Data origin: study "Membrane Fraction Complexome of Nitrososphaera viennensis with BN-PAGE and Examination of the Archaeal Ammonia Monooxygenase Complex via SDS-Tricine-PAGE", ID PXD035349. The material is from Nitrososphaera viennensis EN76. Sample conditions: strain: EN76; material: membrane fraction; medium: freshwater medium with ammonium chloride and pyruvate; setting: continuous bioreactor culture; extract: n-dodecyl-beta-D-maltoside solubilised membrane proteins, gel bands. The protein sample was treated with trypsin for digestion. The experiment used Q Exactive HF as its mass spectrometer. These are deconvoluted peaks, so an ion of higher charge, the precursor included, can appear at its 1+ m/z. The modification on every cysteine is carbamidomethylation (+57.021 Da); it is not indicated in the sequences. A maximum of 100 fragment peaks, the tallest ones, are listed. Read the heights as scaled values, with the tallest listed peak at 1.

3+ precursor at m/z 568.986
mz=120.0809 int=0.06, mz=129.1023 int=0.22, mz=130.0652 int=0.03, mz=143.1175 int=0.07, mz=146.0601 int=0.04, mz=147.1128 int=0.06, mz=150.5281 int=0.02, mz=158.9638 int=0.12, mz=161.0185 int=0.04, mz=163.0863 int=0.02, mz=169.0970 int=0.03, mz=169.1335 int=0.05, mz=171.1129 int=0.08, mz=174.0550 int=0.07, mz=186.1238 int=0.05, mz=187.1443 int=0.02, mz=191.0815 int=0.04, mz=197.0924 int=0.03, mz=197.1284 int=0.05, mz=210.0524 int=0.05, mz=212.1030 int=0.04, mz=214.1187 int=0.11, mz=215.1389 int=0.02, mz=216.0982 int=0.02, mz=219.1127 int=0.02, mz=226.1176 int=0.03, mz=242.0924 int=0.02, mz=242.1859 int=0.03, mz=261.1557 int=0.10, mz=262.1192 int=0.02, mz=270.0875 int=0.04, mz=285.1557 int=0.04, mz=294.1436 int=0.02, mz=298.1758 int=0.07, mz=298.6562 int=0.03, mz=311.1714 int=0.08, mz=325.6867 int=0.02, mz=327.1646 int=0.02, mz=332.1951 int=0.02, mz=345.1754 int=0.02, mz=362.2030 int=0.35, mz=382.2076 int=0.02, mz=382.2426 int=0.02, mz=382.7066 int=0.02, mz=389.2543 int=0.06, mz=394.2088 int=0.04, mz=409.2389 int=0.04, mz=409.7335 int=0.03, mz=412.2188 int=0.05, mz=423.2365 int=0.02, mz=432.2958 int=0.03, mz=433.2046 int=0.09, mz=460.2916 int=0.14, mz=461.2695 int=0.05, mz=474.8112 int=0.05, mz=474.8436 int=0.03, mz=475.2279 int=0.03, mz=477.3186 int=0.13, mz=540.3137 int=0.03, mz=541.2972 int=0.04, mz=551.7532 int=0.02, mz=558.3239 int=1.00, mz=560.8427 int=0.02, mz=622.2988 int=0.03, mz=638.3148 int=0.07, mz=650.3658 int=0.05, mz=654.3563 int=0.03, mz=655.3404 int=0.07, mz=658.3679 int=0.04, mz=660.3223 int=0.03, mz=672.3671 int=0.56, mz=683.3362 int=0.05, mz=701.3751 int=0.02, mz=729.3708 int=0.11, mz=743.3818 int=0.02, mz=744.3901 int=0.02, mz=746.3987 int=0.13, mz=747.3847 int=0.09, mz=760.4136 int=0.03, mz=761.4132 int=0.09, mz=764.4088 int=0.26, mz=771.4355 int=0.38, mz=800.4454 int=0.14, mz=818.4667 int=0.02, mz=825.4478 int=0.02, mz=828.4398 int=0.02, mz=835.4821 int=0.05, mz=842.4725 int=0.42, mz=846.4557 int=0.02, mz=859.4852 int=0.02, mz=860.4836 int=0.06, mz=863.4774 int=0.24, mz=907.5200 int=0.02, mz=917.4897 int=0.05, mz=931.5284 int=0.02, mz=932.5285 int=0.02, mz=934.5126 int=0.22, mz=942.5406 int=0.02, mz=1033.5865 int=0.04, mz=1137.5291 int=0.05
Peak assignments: 147.1128: y1 +K, 261.1557: y2 +N, 362.2030: y3 +T, 461.2695: y4 +V, 558.3239: y5 +P, 672.3671: y6 +N, 771.4355: y7 +V, 842.4725: y8 +A, 242.1859: b2 +KL, 389.2543: b3 +F, 460.2916: b4 +A, 650.3658: b5 +W[Trp->Kynurenin], 325.6867: b5^2, 764.4088: b6 +N, 382.7066: b6^2, 863.4774: b7 +V, 934.5126: b8 +A, 1033.5865: b9 +V, 129.1023: y1-H2O, 345.1754: y3-NH3, 540.3137: y5-H2O, 541.2972: y5-NH3, 654.3563: y6-H2O, 655.3404: y6-NH3, 825.4478: y8-NH3, 186.1238: b3-H2O^2, 746.3987: b6-H2O, 747.3847: b6-NH3, 846.4557: b7-NH3, 423.2365: b7-H2O^2, 917.4897: b8-NH3, 432.2958: a4, 835.4821: a7, 143.1175: internal VA-CO, 169.1335: internal PV-CO, 171.1129: internal VA, 197.1284: internal PV, 212.1030: internal NP, 214.1187: internal NV, 216.0982: internal TN, 219.1127: internal FA, 262.1192: internal AW[Trp->Kynurenin], 285.1557: internal NVA, 298.1758: internal PVT, 311.1714: internal VNP, 332.1951: internal LFA, 382.2076: internal AVNP, 412.2188: internal NPVT, 475.2279: internal AW[Trp->Kynurenin]NV, 120.0809: immonium F
Candidate peptides:
  KLFAW[Trp->Kynurenin]NVAVNPVTNK | 90%
Modified residues: oxidation to kynurenine on W5
Theoretical neutral mass: 1703.9359 Da
Matched intensity: 74%
Cleavages seen: 13 of 14
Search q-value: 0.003
From protein: 40-residue YVTN family beta-propeller repeat protein (NVIE_012200, A0A060HIV7)
Organism: Nitrososphaera viennensis
Neutral mass: 1703.936 Da
Residues whose order the peaks leave open: K1-L2